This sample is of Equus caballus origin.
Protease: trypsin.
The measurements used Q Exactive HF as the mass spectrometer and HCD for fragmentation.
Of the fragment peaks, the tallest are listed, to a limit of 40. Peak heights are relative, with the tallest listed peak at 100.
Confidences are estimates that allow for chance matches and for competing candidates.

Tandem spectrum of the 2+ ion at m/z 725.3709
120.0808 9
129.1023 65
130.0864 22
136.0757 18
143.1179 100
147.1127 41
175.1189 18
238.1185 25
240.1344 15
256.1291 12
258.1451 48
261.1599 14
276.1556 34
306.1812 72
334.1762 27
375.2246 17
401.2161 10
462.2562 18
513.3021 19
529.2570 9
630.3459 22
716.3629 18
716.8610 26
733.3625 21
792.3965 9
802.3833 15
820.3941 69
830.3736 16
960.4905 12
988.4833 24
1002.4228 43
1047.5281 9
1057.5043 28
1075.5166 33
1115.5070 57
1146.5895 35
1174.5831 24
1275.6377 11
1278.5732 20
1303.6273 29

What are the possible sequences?
NRDVTFSPASVEK (very strong)

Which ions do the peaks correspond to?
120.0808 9 F immonium
129.1023 65 y1-H2O
130.0864 22 y1-NH3
136.0757 18 unknown
143.1179 100 unknown
147.1127 41 y1
175.1189 18 unknown
238.1185 25 int. SPA-H2O
240.1344 15 unknown
256.1291 12 int. SPA
258.1451 48 y2-H2O
261.1599 14 unknown
276.1556 34 y2
306.1812 72 unknown
334.1762 27 unknown
375.2246 17 y3
401.2161 10 unknown
462.2562 18 y4
513.3021 19 unknown
529.2570 9 b10-H2O++
630.3459 22 y6
716.3629 18 prec-H2O++
716.8610 26 prec-NH3++
733.3625 21 b6
792.3965 9 a7
802.3833 15 b7-H2O
820.3941 69 b7
830.3736 16 unknown
960.4905 12 a9
988.4833 24 b9
1002.4228 43 unknown
1047.5281 9 y10-NH3
1057.5043 28 b10-H2O
1075.5166 33 b10
1115.5070 57 unknown
1146.5895 35 a11
1174.5831 24 b11
1275.6377 11 a12
1278.5732 20 unknown
1303.6273 29 b12

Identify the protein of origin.
Mesencephalic astrocyte derived neurotrophic factor (MANF, F6U999), residues 43 to 55.

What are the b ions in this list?
b6, b7, b9, b10, b11 and b12.